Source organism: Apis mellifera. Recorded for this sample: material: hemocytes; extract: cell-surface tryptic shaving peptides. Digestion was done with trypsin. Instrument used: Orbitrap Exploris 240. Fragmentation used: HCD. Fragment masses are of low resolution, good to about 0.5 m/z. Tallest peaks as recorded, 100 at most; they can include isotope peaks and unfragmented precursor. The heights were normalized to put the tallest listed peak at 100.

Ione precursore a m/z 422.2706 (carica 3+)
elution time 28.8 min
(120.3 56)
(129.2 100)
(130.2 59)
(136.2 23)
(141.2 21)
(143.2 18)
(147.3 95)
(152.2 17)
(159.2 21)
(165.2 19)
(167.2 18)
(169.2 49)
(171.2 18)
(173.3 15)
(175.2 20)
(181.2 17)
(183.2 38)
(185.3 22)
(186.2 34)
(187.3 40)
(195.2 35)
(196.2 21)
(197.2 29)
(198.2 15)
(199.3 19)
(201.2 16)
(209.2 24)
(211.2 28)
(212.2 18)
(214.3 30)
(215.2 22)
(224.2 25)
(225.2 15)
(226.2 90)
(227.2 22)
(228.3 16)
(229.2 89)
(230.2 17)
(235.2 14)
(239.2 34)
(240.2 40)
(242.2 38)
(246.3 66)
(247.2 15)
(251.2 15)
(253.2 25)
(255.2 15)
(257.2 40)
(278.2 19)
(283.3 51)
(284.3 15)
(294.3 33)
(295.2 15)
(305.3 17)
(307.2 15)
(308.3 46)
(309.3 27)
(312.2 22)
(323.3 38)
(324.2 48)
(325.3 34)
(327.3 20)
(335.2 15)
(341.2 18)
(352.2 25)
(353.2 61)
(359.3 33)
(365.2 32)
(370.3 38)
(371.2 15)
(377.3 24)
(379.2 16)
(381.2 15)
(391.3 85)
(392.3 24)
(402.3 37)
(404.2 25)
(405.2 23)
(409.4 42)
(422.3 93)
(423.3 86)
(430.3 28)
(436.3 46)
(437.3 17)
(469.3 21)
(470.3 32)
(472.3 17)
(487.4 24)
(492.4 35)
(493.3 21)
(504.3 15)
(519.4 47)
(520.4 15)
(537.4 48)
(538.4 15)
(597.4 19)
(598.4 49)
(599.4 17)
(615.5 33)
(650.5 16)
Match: KPPLTLQQIVK 99%
Mods: none | Theoretical neutral mass: 1263.7915 Da | Share of listed intensity explained: 20% | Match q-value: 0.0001
Peaks accounted for:
y1	147.3
b2-NH3	209.2
b2	226.2
y2	246.3
b3-H2O	305.3
y5(2+)	308.3
b3	323.3
y3	359.3
b4	436.3
b4 M+1	437.3
y4-H2O	469.3
y4	487.4
b5	537.4
b5 M+1	538.4
y5	615.5
b6	650.5